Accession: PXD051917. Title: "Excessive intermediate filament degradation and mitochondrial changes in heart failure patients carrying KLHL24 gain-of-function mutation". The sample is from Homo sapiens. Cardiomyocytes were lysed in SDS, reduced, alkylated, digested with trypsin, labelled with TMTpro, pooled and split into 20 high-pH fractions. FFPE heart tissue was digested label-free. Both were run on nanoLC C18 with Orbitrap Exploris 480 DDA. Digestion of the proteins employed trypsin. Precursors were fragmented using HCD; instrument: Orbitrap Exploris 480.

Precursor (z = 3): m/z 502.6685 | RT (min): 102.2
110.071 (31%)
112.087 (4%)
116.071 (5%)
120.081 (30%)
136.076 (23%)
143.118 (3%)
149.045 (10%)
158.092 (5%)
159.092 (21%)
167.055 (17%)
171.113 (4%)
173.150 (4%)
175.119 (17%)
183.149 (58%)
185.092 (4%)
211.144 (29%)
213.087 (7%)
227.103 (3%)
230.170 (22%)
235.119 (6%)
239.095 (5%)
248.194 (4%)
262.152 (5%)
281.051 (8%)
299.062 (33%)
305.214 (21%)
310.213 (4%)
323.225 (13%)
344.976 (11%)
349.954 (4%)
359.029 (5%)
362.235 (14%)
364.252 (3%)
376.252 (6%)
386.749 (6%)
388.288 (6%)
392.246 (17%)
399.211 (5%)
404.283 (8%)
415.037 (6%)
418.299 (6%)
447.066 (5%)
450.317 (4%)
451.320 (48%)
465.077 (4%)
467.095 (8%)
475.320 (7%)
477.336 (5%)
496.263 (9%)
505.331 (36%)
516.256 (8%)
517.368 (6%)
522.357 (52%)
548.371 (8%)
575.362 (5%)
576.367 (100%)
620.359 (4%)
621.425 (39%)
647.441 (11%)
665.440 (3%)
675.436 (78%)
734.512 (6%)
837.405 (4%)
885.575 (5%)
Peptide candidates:
  (+304.21)-SLAVPIVAK(+304.21) [0.99]
Theoretical neutral mass: 1504.9838 Da | Precursor mass error: -0.1 ppm | Source protein: Titin (TTN, Q8WZ42) | Residues: 24143-24151 | Observed mass: 1504.984 Da | Residues whose order the peaks leave open: none
Peaks accounted for: internal AV-CO at 143.118; internal AV at 171.113; internal PI-CO at 183.149; internal PI at 211.144; intact tag at 305.214; internal VPI at 310.213; a1 at 364.252; b1 at 392.246; y1 at 451.320; a2 at 477.336; b2 at 505.331; y2 at 522.357; a3 at 548.371; b3 at 576.367; y3 at 621.425; a4 at 647.441; b4 at 675.436; y4 at 734.512; b6 at 885.575